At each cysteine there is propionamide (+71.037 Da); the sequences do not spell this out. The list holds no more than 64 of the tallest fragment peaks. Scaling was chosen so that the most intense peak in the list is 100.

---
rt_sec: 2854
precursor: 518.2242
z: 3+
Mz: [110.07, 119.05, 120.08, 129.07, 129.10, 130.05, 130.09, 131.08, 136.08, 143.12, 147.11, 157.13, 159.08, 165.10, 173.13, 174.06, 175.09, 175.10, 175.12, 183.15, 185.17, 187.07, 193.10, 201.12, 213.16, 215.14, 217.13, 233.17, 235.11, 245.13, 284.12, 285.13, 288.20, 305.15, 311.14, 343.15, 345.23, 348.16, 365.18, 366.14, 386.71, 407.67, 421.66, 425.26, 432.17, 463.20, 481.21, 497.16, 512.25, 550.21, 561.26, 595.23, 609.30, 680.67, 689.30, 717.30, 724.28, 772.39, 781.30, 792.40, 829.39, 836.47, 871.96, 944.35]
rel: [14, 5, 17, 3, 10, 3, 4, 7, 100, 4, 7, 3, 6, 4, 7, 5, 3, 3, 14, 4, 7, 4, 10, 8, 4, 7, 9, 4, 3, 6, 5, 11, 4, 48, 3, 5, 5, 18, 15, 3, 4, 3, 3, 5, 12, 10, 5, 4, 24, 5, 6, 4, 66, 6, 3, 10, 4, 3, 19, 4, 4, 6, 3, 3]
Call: FHM[Oxidation]YEGYPFW[Dioxidation]K - 0.90
Chemical formula: C76H93N15O19S
Error: +1.0 ppm
Cleavages seen: 9 of 10
Order taken from the database: F1-H2
Ion assignments:
136.08  Y immonium
609.30  y4
305.15  y4^2+
512.25  y3
781.30  b6
348.16  y2-NH3
120.08  F immonium
365.18  y2
110.07  H immonium
432.17  b3
285.13  b2
129.10  y1-H2O
717.30  b6-CH4SO
463.20  internal PFW[Dioxidation]
217.13  internal PF-CO
147.11  y1
159.08  internal EG-CO
245.13  internal PF
595.23  b4
724.28  b5
130.09  y1-NH3
187.07  internal EG
829.39  y6
366.14  internal FW[Dioxidation]
944.35  b7

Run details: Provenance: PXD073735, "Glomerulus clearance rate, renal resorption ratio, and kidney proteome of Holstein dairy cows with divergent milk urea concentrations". The sample was taken from Bos taurus. Experimental condition: strain: German Holstein; material: kidney cortex and medulla; medium: total mixed ration, 15% crude protein. Enzyme: trypsin. For these measurements the instrument was Q Exactive HF.